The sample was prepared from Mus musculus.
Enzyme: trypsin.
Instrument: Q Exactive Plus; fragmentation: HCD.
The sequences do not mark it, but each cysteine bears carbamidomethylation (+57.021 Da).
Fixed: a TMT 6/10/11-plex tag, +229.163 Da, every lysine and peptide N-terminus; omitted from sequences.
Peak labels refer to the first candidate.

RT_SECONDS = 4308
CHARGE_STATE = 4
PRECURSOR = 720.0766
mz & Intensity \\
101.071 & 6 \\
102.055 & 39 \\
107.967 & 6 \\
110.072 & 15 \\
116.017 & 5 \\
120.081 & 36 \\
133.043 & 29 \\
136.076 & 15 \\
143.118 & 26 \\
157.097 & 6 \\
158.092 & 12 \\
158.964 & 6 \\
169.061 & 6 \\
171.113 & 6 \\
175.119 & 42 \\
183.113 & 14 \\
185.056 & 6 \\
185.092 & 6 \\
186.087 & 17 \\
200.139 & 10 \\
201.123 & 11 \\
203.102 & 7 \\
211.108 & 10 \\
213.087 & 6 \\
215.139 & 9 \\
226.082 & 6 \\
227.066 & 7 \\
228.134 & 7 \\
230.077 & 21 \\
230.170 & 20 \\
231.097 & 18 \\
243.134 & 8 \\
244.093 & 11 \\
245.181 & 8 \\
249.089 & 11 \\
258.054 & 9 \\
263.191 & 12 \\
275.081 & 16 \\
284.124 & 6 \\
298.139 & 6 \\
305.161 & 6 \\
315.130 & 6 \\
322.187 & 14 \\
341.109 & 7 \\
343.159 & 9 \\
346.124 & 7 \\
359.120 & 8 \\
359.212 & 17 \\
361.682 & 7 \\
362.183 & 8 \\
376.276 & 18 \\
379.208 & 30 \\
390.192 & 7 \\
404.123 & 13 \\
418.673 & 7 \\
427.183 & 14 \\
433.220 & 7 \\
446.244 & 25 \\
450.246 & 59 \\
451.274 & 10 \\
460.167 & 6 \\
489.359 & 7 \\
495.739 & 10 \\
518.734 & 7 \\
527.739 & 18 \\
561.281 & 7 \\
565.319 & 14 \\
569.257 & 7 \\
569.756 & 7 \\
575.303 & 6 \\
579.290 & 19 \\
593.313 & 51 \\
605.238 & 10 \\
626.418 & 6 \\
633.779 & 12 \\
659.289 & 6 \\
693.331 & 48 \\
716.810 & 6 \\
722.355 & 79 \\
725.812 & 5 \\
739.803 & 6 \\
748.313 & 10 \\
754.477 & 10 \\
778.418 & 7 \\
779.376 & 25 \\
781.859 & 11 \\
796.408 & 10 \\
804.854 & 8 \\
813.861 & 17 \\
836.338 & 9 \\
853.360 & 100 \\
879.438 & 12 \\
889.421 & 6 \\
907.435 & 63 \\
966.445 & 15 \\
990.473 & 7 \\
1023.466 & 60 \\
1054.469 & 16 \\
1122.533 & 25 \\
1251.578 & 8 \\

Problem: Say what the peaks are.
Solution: y(1) at 175.12 | y(2) at 322.19 | y(3) at 379.21 | y(4) at 450.25 | y(5) at 579.29 | y(6) at 693.33 | y(7) at 853.36 | y(7)^2+ at 427.18 | y(8) at 966.45 | y(9) at 1023.47 | y(10) at 1122.53 | y(11) at 1251.58 | b(1) at 359.21 | b(2) at 446.24 | b(3) at 593.31 | b(4) at 722.36 | b(5) at 779.38 | b(6) at 907.44 | b(7) at 1054.47 | y(1)-17 at 158.09 | y(2)-17 at 305.16 | y(3)-17 at 362.18 | y(4)-17 at 433.22 | y(5)-18 at 561.28 | y(7)-17 at 836.34 | y(7)-17^2+ at 418.67 | b(3)-18 at 575.30 | b(6)-18 at 889.42 | b(7)-64 at 990.47 | a(3) at 565.32 | a(6) at 879.44 | int. GI-28 at 143.12 | int. VG at 157.10 | int. GI at 171.11 | int. GQ at 186.09 | int. NI-28 at 200.14 | int. TE-28 at 203.10 | int. TE-18 at 213.09 | int. IE-28 at 215.14 | int. NE-18 at 226.08 | int. NI at 228.13 | int. DN at 230.08 | int. TE at 231.10 | int. IE at 243.13 | int. NE at 244.09 | int. M(ox)T at 249.09 | int. CN at 275.08 | int. EGQ at 315.13 | int. EDN-18 at 341.11 | int. DNI at 343.16 | int. TED at 346.12 | int. EDN at 359.12 | int. CNE at 404.12 | int. TEDN at 460.17 | immonium Q at 101.07 | immonium E at 102.06 | immonium F at 120.08 | immonium C(cam) at 133.04 | tag ion at 230.17

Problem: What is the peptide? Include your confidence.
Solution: ESFEGQM(ox)TEDNIEVGICNEAGFR (confidence 99%)

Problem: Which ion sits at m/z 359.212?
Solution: For m/z 359.212, the assignment is b(1): the first residue (E), charge 1+.

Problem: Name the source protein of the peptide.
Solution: Proteasome subunit alpha type-2 (Psma2, P49722), residues 197 to 219.

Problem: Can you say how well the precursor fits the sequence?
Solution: m/z calculated: 720.0772. Resulting error: -0.8 ppm.

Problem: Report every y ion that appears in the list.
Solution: y1, y2, y3, y4, y5, y6, y7, y8, y9, y10 and y11.